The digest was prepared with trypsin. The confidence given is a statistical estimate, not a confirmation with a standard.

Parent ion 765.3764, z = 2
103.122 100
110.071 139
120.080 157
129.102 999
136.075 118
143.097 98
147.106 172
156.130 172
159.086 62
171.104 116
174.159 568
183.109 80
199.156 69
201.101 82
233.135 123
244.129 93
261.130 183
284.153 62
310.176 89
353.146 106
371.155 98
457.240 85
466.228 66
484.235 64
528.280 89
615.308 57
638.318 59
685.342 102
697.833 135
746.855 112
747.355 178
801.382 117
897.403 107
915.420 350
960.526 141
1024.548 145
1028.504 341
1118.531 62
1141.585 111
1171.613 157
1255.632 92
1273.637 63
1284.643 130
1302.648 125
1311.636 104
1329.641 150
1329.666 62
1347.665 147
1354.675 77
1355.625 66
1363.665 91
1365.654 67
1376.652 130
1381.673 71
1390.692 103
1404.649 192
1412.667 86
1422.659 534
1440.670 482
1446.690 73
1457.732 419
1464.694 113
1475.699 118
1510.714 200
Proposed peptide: EASTLLNTGDAFYK - confident, 99%
Chemical formula: C68H104N16O24
Calculated monoisotopic mass: 1528.7409 Da
Cleavages seen: 8 of 13
Precursor neutral mass: 1528.738 Da
Order not fixed by the main ion series: E1-A2, S3-T4, T8-D10, Y13-K14
Peak labels: 120.080 [Imm-F] | 129.102 [y1-H2O] | 136.075 [Imm-Y] | 310.176 [y2] | 371.155 [b4-H2O] | 457.240 [y3] | 484.235 [b5-H2O] | 528.280 [y4] | 801.382 [y7] | 897.403 [y8-H2O] | 915.420 [y8] | 1028.504 [y9] | 1141.585 [y10] | 1329.666 [y12]